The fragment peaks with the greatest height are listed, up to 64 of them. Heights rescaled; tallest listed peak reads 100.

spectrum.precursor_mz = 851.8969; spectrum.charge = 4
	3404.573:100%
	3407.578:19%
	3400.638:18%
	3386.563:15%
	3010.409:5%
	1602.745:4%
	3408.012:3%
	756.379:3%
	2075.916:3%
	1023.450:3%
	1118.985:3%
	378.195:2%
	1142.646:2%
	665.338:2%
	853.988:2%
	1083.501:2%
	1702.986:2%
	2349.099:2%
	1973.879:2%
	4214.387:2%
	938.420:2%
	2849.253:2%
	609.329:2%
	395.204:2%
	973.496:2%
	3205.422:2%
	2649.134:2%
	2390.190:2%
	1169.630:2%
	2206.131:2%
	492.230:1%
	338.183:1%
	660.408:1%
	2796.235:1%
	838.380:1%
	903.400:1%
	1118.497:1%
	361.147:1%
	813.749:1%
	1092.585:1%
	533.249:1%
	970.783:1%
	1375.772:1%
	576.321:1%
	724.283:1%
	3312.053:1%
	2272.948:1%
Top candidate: SLH[Carbamidomethyl]TLFGDKLC[Carbamidomethyl]TVATLRETYGEMADC[Carbamidomethyl]C[Carbamidomethyl]AK
Estimated confidence: 25%
Other possibilities: [Carbamidomethyl]-SLHTLFGDKLC[Carbamidomethyl]TVATLRETYGEMADC[Carbamidomethyl]C[Carbamidomethyl]AK (prob. 10%); something unlisted (prob. 65%)
The fragments leave the site open.
Precursor neutral mass: 3403.558 Da
Matched peaks, assuming the first:
361.147 y3-NH3
395.204 b3
576.321 b10-H2O(2+)
609.329 b5
665.338 b11(2+)
724.283 y6
756.379 b13-H2O(2+)
938.420 y16(2+)
1118.497 y19(2+)
1169.630 b10
1602.745 y27(2+)
2075.916 y18
2649.134 y23
2796.235 y24
3010.409 y26
3404.573 precursor

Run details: The analysed material came from Homo sapiens. The sample was digested using trypsin. The instrument was maXis.